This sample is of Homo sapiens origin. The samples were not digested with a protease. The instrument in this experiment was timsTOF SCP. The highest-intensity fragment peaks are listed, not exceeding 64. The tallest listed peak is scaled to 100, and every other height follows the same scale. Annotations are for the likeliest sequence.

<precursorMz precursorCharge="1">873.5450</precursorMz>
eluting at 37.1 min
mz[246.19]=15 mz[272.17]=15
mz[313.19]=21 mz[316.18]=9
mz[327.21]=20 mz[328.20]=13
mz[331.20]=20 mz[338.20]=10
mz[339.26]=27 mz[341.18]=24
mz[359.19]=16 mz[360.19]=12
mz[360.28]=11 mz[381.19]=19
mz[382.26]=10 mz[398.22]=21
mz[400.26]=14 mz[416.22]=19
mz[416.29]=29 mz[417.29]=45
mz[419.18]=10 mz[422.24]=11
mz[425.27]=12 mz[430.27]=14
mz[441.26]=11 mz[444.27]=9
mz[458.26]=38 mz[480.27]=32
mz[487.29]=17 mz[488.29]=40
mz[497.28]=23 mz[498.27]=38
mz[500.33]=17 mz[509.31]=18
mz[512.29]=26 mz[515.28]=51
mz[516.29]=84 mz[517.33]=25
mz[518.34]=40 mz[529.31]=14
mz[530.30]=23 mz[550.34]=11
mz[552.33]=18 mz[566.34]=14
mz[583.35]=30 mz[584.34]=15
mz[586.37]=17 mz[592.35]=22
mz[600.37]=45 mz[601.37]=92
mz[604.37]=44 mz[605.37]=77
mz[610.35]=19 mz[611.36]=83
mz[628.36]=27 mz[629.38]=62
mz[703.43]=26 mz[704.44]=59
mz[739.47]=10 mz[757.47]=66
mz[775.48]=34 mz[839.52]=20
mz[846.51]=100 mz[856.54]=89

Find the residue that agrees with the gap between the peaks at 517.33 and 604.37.
Peak-to-peak difference 87.04; matches serine (S), residue mass 87.03.

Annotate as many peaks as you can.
{"internal STGL": 359.19, "internal TGLK": 400.26, "y4": 416.29, "a5": 430.27, "b5": 458.26, "a6": 487.29, "b6-H2O": 497.28, "b6": 515.28, "y5": 517.33, "a7": 600.37, "y6": 604.37, "b7-H2O": 610.35, "b7": 628.36, "y7": 703.43}

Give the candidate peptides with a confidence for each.
GLVSTGLKV, confident